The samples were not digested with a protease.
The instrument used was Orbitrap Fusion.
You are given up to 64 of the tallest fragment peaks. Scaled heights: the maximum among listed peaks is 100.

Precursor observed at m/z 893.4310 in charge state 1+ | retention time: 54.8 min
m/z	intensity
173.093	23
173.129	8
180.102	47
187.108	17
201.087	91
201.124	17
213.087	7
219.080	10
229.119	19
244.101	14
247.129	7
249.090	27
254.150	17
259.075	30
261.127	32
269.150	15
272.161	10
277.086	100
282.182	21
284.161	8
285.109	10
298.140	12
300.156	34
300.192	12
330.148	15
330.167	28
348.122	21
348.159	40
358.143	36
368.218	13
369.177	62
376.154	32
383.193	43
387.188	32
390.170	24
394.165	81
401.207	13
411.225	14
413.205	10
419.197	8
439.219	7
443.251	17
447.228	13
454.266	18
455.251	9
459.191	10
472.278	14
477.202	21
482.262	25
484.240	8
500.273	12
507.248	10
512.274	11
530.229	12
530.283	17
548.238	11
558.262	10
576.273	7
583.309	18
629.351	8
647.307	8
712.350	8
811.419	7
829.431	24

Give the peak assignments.
173.093 is a2, 201.087 is b2, 229.119 is y2-H2O, 247.129 is y2, 272.161 is a3, 282.182 is VSL-H2O internal, 300.156 is b3, 300.192 is VSL internal, 330.148 is SLM(ox)-H2O internal, 330.167 is y3-CH4SO, 348.159 is SLM(ox) internal, 369.177 is b4-H2O, 376.154 is y3-H2O, 387.188 is b4, 390.170 is LM(ox)E internal, 394.165 is y3, 443.251 is y4-CH4SO, 447.228 is VSLM(ox) internal, 472.278 is a5, 477.202 is SLM(ox)E internal, 482.262 is b5-H2O, 500.273 is b5, 507.248 is y4, 530.283 is y5-CH4SO, 576.273 is y5-H2O, 583.309 is b6-CH4SO, 629.351 is y6-CH4SO, 647.307 is b6, 712.350 is b7-CH4SO, 829.431 is precursor-CH4SO

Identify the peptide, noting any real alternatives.
AEVSLM(ox)EV [confident, 99%]

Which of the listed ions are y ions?
y2, y3 and y4.